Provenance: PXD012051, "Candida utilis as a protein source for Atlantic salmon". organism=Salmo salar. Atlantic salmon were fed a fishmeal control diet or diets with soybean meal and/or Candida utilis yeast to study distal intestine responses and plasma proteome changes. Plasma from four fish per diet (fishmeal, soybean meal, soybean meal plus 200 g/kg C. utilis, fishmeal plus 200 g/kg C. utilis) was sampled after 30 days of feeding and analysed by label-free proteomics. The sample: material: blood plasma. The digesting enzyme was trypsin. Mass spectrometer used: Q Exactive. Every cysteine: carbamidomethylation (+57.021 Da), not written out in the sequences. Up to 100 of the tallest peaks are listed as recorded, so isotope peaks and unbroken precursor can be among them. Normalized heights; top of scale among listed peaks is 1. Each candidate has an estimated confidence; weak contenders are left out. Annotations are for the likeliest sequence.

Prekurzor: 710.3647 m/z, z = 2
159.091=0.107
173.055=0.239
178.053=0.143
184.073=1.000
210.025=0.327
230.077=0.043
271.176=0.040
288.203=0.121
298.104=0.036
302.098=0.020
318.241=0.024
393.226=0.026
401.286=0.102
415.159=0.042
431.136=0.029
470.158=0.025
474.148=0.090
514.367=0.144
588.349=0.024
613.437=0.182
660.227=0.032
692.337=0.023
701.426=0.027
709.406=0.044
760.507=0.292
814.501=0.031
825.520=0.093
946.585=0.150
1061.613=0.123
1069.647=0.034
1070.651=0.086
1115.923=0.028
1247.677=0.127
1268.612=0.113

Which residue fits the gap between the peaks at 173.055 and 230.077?
Between the peaks lies a gap of 57.022, matching glycine (G), for which the residue mass is 57.021.

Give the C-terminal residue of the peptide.
R, arginine.

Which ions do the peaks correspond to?
159.091 is Imm-W, 173.055 is b1, 230.077 is b2, 271.176 is y2-NH3, 288.203 is y2, 302.098 is internal GED, 401.286 is y3, 474.148 is b4, 514.367 is y4, 613.437 is y5, 660.227 is b5, 760.507 is y6, 946.585 is y7, 1061.613 is y8, 1247.677 is y10

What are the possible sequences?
{"(+43.01)-EGEDWFVLILR": "90%"}

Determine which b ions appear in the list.
b1, b2, b4 and b5.

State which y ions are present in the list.
y2, y3, y4, y5, y6, y7, y8 and y10.

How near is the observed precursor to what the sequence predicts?
Since the calculated m/z is 710.3670, the error works out to -3.2 ppm.